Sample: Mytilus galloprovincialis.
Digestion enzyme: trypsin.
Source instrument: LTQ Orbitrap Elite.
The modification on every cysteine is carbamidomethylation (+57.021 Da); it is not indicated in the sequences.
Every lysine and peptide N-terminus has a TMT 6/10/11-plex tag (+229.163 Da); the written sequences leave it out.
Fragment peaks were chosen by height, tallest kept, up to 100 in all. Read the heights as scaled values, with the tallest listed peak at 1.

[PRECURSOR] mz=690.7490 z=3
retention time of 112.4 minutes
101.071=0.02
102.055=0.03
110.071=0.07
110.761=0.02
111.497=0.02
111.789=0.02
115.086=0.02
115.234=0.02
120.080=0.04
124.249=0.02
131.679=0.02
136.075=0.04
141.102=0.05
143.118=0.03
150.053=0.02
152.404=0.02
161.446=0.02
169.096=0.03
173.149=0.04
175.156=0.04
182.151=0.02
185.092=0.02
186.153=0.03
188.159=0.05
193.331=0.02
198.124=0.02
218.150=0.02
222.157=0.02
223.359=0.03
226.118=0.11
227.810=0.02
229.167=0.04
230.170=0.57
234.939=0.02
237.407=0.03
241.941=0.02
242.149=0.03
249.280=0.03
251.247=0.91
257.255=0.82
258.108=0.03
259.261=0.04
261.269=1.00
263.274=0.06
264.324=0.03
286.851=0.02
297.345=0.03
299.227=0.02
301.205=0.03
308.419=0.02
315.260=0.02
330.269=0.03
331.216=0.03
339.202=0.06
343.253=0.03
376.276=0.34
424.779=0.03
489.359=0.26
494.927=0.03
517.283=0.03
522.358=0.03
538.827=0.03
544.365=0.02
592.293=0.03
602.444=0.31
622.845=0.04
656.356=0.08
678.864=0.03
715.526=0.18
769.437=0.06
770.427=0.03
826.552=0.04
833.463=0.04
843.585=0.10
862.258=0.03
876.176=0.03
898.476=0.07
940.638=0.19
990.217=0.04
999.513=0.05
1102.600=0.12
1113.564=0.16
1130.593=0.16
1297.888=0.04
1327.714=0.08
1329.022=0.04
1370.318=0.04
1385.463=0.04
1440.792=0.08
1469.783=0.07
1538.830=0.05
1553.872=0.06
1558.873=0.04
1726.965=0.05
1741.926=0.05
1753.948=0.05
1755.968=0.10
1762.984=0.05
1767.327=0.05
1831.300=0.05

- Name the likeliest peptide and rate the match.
  EGTRLETNPQLIIK 99%

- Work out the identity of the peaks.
  376.276: y1, 489.359: y2, 602.444: y3, 715.526: y4, 843.585: y5, 940.638: y6, 517.283: b3, 1130.593: b8, 826.552: y5-NH3, 656.356: b4-NH3, 769.437: b5-NH3, 898.476: b6-NH3, 1113.564: b8-NH3, 331.216: a1, 1102.600: a8, 339.202: int. PQL, 101.071: imm(Q), 102.055: imm(E), 230.170: cleaved tag

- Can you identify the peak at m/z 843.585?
  It is y5 at m/z 843.585: the last 5 residues (QLIIK), charge 1+.

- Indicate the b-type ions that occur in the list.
  b3 and b8.